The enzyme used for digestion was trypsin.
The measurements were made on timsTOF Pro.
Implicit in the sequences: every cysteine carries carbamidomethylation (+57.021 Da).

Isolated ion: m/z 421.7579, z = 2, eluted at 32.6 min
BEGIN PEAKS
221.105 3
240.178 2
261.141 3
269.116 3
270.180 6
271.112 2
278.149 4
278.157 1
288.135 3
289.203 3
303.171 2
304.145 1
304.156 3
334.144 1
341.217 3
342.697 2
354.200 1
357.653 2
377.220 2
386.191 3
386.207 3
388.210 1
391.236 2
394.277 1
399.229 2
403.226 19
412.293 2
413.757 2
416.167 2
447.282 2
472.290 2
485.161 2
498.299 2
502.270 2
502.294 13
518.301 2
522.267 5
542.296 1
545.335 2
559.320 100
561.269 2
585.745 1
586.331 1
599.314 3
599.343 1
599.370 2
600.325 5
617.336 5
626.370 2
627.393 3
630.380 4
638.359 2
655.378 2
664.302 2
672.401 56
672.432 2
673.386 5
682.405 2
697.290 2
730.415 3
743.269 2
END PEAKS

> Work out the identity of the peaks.
m/z 304.156: y2 +ER
m/z 403.226: y3 +V
m/z 502.294: y4 +V
m/z 559.320: y5 +G
m/z 672.401: y6 +L
m/z 341.217: b4
m/z 386.207: y3-NH3
m/z 542.296: y5-NH3
m/z 655.378: y6-NH3
m/z 270.180: internal LGV

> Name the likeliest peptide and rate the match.
GLLGVVER
Estimated probability: 0.99

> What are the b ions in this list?
b4.

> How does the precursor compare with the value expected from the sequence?
The computed m/z is 421.7584; the error is therefore -1.1 ppm.

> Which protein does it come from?
Aminobenzoyl-glutamate transport protein (CCNA_00782, A0A0H3C6A0), residues 17 to 24.

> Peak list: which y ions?
y2, y3, y4, y5 and y6.